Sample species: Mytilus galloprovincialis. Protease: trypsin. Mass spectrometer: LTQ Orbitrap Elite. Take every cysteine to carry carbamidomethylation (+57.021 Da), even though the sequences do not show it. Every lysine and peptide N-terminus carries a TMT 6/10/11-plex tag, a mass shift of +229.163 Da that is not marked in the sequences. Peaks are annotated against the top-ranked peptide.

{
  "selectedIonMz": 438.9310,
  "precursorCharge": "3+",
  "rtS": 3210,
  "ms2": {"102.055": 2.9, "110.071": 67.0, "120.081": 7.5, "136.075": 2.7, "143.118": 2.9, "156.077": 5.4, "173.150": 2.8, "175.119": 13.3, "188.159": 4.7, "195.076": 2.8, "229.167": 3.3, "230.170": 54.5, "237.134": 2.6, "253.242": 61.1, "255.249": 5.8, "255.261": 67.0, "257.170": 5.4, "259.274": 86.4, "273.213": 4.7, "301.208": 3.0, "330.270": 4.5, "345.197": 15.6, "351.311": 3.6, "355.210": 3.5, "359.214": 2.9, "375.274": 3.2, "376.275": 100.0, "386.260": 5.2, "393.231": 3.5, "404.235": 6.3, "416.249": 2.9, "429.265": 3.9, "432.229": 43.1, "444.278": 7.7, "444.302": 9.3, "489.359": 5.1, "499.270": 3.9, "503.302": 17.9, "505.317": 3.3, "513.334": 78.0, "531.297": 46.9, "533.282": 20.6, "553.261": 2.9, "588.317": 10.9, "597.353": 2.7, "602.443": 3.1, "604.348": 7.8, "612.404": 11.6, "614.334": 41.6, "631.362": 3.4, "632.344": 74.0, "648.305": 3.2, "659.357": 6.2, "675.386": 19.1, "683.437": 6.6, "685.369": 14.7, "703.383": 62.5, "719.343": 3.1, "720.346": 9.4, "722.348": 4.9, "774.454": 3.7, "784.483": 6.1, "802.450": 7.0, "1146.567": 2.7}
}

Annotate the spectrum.
m/z 376.28: y1 +K
m/z 513.33: y2 +H
m/z 257.17: y2^2
m/z 612.40: y3 +V
m/z 683.44: y4 +A
m/z 784.48: y5 +T
m/z 345.20: b1 +D
m/z 432.23: b2 +S
m/z 531.30: b3 +V
m/z 632.34: b4 +T
m/z 703.38: b5 +A
m/z 802.45: b6 +V
m/z 614.33: b4-18
m/z 685.37: b5-18
m/z 404.24: a2
m/z 503.30: a3
m/z 604.35: a4
m/z 675.39: a5
m/z 774.45: a6
m/z 237.13: internal-VH
m/z 110.07: Imm-H
m/z 230.17: tag ion

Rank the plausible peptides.
DSVTAVHK
Chance of being right: 0.99
Competing matches: none close